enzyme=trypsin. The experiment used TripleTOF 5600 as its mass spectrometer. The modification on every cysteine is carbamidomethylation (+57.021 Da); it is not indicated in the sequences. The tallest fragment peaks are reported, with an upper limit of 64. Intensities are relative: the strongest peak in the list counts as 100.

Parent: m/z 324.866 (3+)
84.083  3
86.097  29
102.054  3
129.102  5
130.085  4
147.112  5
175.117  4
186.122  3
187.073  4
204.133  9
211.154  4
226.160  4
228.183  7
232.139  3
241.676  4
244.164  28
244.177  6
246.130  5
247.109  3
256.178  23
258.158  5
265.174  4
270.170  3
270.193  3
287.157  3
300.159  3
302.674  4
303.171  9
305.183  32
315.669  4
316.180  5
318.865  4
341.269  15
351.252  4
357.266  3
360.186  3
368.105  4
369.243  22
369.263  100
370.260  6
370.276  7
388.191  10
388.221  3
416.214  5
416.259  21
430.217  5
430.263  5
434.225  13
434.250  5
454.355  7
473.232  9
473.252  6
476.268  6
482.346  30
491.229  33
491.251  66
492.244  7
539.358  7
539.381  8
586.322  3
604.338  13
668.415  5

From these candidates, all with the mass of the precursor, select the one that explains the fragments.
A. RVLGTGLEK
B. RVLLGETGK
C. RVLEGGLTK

B, namely RVLLGETGK.

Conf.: 0.99
Explained peaks: 147.112 y1; 204.133 y2; 305.183 y3; 434.225 y4; 491.251 y5; 246.130 y5^2+; 604.338 y6; 302.674 y6^2+; 256.178 b2; 369.263 b3; 482.346 b4; 241.676 b4^2+; 539.358 b5; 270.193 b5^2+; 668.415 b6; 129.102 y1-H2O; 130.085 y1-NH3; 416.214 y4-H2O; 473.232 y5-H2O; 586.322 y6-H2O; 351.252 b3-H2O; 228.183 a2; 341.269 a3; 454.355 a4; 318.865 precursor-H2O^3+; 187.073 int(GE); 300.159 int(LGE); 84.083 immonium K-NH3; 86.097 immonium L/I; 102.054 immonium E